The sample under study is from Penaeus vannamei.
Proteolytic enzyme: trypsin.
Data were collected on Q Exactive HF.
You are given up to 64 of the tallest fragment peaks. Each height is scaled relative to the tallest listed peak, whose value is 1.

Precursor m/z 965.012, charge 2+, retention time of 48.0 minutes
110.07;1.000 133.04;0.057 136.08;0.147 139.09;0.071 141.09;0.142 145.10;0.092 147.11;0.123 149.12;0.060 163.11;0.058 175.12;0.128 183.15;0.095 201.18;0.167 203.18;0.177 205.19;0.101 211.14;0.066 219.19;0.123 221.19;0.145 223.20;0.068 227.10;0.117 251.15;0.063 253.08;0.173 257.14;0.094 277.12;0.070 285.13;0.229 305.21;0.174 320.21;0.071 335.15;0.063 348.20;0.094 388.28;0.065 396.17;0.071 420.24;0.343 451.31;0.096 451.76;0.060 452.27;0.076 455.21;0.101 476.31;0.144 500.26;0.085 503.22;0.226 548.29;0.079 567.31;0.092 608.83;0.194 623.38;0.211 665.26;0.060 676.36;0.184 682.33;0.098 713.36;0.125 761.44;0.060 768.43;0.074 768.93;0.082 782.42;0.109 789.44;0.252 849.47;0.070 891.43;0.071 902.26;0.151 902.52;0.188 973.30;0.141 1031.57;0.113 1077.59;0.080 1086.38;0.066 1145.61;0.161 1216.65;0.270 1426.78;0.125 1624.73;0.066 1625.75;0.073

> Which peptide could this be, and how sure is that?
[+304.2054]-DQQLIENAPLHFEA
Conf.: strong
Alternative assignments: -

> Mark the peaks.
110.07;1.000 [imm H] 133.04;0.057 [unknown] 136.08;0.147 [unknown] 139.09;0.071 [unknown] 141.09;0.142 [unknown] 145.10;0.092 [unknown] 147.11;0.123 [unknown] 149.12;0.060 [unknown] 163.11;0.058 [unknown] 175.12;0.128 [unknown] 183.15;0.095 [unknown] 201.18;0.167 [unknown] 203.18;0.177 [unknown] 205.19;0.101 [unknown] 211.14;0.066 [unknown] 219.19;0.123 [unknown] 221.19;0.145 [unknown] 223.20;0.068 [unknown] 227.10;0.117 [unknown] 251.15;0.063 [unknown] 253.08;0.173 [unknown] 257.14;0.094 [unknown] 277.12;0.070 [unknown] 285.13;0.229 [unknown] 305.21;0.174 [unknown] 320.21;0.071 [unknown] 335.15;0.063 [unknown] 348.20;0.094 [internal PLH] 388.28;0.065 [unknown] 396.17;0.071 [unknown] 420.24;0.343 [b1] 451.31;0.096 [unknown] 451.76;0.060 [unknown] 452.27;0.076 [unknown] 455.21;0.101 [unknown] 476.31;0.144 [unknown] 500.26;0.085 [unknown] 503.22;0.226 [y4] 548.29;0.079 [b2] 567.31;0.092 [unknown] 608.83;0.194 [unknown] 623.38;0.211 [unknown] 665.26;0.060 [unknown] 676.36;0.184 [b3] 682.33;0.098 [unknown] 713.36;0.125 [y6] 761.44;0.060 [a4] 768.43;0.074 [unknown] 768.93;0.082 [unknown] 782.42;0.109 [b11++] 789.44;0.252 [b4] 849.47;0.070 [unknown] 891.43;0.071 [unknown] 902.26;0.151 [unknown] 902.52;0.188 [b5] 973.30;0.141 [unknown] 1031.57;0.113 [b6] 1077.59;0.080 [unknown] 1086.38;0.066 [unknown] 1145.61;0.161 [b7] 1216.65;0.270 [b8] 1426.78;0.125 [b10] 1624.73;0.066 [unknown] 1625.75;0.073 [unknown]

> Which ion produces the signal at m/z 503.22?
The identity of the m/z 503.22 peak is y4: the last 4 residues (HFEA), charge 1+.

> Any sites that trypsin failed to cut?
Zero missed sites.

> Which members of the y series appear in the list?
y4 and y6.

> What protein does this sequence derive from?
I-connectin (C7M84_016129, A0A3R7NSY1), residues 1645 to 1658 (other genes whose proteins hold it: 1).